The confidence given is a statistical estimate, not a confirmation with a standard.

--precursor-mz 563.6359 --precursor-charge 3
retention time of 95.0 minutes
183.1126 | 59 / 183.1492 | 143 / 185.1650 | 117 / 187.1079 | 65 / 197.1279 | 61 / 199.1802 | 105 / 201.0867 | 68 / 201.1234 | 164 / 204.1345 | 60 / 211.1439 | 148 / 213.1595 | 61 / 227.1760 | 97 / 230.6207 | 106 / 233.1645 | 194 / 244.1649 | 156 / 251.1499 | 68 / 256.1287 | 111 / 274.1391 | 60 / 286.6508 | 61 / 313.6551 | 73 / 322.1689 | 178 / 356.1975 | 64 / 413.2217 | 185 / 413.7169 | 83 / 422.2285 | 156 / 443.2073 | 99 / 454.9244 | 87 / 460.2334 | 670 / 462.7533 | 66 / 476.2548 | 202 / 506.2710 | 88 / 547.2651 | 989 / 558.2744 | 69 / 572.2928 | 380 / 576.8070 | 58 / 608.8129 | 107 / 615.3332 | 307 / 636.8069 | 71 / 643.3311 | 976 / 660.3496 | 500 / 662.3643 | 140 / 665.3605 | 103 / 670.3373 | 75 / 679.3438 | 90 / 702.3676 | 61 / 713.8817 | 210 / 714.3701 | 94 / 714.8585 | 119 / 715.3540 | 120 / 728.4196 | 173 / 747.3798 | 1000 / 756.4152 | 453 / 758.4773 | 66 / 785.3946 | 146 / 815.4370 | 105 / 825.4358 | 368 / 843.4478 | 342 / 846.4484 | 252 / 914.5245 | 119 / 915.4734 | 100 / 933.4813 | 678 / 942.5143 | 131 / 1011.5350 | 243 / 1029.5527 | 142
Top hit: RFGPNAISVSLSPMGR
Probability: 99%
Modifications: none | Chemical formula: C73H121N23O21S | Calculated monoisotopic mass: 1687.8828 Da | Precursor mass error: +1.8 ppm | Bond coverage: 8 of 15 | Protein match: Activating molecule in BECN1-regulated autophagy protein 1 (AMBRA1, Q9C0C7) | Taxon: Homo sapiens | Precursor neutral mass: 1687.886 Da
Peak labels:
183.1126,IS-H2O internal
187.1079,SV internal
201.1234,IS internal
230.6207,y4++
274.1391,y5++
286.6508,b5++
313.6551,b6-NH3++
322.1689,b6++
413.2217,b8-H2O++
413.7169,b8-NH3++
422.2285,b8++
443.2073,y4-NH3
460.2334,y4
462.7533,b9-H2O++
506.2710,b10-H2O++
547.2651,y5
572.2928,b5
615.3332,b12++
643.3311,b6
660.3496,y6
728.4196,a7
747.3798,y7
756.4152,b7
825.4358,b8-H2O
843.4478,b8
846.4484,y8
914.5245,a9
915.4734,y9-H2O
933.4813,y9
942.5143,b9
1011.5350,b10-H2O
1029.5527,b10

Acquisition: Sample: Homo sapiens. The sample: run type: fraction series; material: cell lysate tryptic digest; method: 2D SCX-RP UHPLC-MS/MS, long gradients; fraction: SCX 500 mM salt step. Proteins were cut into peptides with trypsin. Ions fragmented via HCD.